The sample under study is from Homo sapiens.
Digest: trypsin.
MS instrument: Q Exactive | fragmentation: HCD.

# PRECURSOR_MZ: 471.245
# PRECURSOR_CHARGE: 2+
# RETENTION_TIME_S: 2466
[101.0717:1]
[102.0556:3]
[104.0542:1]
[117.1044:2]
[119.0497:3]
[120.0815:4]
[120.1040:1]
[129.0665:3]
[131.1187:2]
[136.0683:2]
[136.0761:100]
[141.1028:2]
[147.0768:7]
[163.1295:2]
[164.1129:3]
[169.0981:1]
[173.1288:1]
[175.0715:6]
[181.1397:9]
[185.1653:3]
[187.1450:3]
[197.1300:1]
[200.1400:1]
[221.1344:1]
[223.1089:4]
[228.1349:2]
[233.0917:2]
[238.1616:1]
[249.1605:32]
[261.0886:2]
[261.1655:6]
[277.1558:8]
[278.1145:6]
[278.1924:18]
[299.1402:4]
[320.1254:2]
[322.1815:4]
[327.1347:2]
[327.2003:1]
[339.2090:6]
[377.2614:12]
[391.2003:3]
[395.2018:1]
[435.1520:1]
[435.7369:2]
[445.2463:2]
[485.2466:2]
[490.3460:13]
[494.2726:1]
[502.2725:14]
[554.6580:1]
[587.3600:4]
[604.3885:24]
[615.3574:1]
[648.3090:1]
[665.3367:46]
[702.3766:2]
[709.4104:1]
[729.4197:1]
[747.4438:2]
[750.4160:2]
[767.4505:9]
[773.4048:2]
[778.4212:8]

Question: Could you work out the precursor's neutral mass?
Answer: 940.475 Da = 2 × (m/z − 1.00728).

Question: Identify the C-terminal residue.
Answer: Arginine (R).

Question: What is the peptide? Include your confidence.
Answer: YLYYTGR[+6.0201] [0.99]

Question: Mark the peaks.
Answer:
ion	m/z
immonium Y	136.0761
y1-H2O	163.1295
y1-NH3	164.1129
y1	181.1397
y2-NH3	221.1344
y2	238.1616
a2	249.1605
b2	277.1558
internal YY-CO	299.1402
y3-NH3	322.1815
internal YY	327.1347
y3	339.2090
y4-NH3	485.2466
y4	502.2725
y5-NH3	648.3090
y5	665.3367
y6	778.4212

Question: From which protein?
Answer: 26S proteasome non-ATPase regulatory subunit 3 (PSMD3, O43242), residues 288 to 294.

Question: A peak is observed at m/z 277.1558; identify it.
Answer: You are looking at b2 at m/z 277.1558, which corresponds to the first 2 residues (YL), charge 1+.

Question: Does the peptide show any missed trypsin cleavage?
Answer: Count: 0.